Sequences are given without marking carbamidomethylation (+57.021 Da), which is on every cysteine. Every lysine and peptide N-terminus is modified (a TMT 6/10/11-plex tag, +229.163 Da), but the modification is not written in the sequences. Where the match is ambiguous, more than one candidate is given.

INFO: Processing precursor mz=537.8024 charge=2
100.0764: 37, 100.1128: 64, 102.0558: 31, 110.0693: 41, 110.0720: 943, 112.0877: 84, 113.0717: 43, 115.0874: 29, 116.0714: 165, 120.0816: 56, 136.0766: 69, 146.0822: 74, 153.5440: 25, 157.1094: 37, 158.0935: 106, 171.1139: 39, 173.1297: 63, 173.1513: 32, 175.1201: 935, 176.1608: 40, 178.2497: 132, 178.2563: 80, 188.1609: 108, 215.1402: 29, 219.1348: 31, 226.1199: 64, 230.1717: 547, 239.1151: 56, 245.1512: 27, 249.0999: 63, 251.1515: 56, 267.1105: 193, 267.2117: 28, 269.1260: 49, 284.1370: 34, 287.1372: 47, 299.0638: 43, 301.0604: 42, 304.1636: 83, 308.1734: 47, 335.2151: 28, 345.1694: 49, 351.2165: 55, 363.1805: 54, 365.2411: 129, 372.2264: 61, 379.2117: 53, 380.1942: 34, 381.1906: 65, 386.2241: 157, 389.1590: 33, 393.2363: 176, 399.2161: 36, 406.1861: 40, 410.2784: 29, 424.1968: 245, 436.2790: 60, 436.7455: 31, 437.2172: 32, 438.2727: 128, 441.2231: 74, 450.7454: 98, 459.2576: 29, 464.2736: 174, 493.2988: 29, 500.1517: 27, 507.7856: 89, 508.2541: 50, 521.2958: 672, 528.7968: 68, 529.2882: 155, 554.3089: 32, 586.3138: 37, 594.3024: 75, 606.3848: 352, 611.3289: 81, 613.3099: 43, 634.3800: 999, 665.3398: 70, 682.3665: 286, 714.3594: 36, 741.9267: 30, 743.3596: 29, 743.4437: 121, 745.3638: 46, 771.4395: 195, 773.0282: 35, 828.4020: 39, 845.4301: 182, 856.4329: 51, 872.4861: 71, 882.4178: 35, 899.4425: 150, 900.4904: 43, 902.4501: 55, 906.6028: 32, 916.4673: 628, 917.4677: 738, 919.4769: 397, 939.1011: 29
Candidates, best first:
* YAGLHER	confident, 99%
Mods: only the fixed ones; Theoretical neutral mass: 1073.5821 Da; Error: +7.6 ppm; Matched intensity: 62%; Bonds covered: 6 of 6; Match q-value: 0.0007; Precursor neutral mass: 1073.590 Da
Fragment assignments: 102.0558 imm. E; 110.0720 imm. H; 112.0877 imm. R-NH3; 136.0766 imm. Y; 157.1094 y1-H2O; 158.0935 y1-NH3; 171.1139 int GL; 175.1201 y1; 230.1717 cleaved tag; 239.1151 int HE-CO; 249.0999 int HE-H2O; 251.1515 int LH; 267.1105 int HE; 287.1372 y2-NH3; 304.1636 y2; 308.1734 int GLH; 365.2411 a1; 379.2117 int AGLH; 380.1942 int LHE; 386.2241 b5^2+; 393.2363 b1; 424.1968 y3-NH3; 436.2790 a2; 437.2172 int GLHE; 441.2231 y3; 450.7454 b6^2+; 464.2736 b2; 493.2988 a3; 521.2958 b3; 528.7968 prec-H2O^2+; 529.2882 prec-NH3^2+; 554.3089 y4; 594.3024 y5-NH3; 606.3848 a4; 611.3289 y5; 634.3800 b4; 665.3398 y6-NH3; 682.3665 y6; 743.4437 a5; 771.4395 b5; 872.4861 a6; 900.4904 b6

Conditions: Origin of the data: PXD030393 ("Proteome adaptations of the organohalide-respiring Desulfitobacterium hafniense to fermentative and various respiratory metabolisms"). Species of origin: Desulfitobacterium hafniense DCB-2. Sample conditions: strain: DCB-2; material: cells; extract: OFF-Gel peptide fraction; fraction: 10. Proteins were proteolysed with trypsin. Instrument: Orbitrap Fusion Lumos; fragmentation: HCD.